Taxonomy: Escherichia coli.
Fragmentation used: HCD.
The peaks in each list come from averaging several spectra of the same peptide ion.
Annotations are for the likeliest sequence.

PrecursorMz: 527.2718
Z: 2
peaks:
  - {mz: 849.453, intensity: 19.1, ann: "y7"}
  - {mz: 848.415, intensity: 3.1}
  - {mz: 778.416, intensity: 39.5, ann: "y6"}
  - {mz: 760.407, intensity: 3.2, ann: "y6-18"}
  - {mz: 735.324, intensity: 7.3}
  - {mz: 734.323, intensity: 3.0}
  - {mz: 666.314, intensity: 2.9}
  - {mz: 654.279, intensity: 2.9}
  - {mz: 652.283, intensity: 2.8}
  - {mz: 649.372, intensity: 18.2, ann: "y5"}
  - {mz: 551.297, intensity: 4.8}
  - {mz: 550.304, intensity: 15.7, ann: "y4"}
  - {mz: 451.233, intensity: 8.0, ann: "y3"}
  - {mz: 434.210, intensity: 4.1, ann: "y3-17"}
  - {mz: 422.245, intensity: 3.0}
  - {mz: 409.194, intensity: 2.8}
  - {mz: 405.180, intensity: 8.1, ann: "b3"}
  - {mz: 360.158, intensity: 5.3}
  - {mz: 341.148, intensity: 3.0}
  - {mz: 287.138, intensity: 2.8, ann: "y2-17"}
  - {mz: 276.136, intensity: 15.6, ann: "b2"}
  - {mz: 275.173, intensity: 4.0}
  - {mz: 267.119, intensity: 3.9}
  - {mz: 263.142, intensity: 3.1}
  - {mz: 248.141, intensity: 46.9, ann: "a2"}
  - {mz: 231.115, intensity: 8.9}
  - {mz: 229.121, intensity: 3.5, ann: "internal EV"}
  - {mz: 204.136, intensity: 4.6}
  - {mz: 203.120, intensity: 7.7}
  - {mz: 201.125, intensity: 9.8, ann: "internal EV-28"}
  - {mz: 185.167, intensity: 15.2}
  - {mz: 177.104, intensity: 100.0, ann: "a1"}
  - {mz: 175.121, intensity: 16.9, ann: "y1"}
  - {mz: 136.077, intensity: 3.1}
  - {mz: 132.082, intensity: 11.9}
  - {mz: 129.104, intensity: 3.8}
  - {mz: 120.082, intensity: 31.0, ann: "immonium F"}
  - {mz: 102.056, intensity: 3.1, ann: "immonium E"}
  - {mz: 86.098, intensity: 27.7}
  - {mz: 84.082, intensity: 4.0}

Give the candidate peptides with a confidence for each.
* [+57.0215]-FAEVVFER (confident)

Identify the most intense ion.
m/z 177.104 corresponds to a1, i.e. the first residue (F), charge 1+, minus CO.

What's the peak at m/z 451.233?
Ion y3 is the peak at m/z 451.233: the last 3 residues (FER), charge 1+.

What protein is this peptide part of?
6-phospho-beta-glucosidase BglA (bglA, Q46829), residues 160 to 167.

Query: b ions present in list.
b2 and b3.